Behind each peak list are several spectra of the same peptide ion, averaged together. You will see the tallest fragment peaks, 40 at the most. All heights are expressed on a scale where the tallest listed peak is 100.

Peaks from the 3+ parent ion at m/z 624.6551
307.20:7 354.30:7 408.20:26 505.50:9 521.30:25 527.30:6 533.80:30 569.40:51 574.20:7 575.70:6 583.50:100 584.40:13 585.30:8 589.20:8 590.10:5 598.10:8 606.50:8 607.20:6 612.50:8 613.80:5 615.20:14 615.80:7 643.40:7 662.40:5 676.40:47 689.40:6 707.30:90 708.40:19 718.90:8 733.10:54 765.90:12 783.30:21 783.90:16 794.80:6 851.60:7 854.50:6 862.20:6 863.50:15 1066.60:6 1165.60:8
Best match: GLIQDHVVM(+15.99)GVWLTC(+57.02)K
Estimated confidence: 0.99
PTMs: oxidation on M9 and carbamidomethylation on C15
Elemental formula: C83H134N22O23S2
Intensity explained: 71%
Taxon: Schizosaccharomyces pombe
Stretches of unproven order: G1-L2, Q4-D5, H6-M9, C15-K16
Identified fragments:
ion	m/z
y2	307.20
y3	408.20
y4	521.30
y5	707.30
y5^2+	354.30
y7	863.50
y13^2+	794.80
y14^2+	851.60
b5	527.30
b9^2+	505.50
b10	1066.60
b10^2+	533.80
b11	1165.60
b11^2+	583.50
b12^2+	676.40
b13^2+	733.10
b14^2+	783.30
y5-18	689.40
b15-18^2+	854.50
y5 iso1	708.40

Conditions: Biological source: Schizosaccharomyces pombe. Fragmentation type: CID. Expect fragment mass errors of up to 0.5 m/z.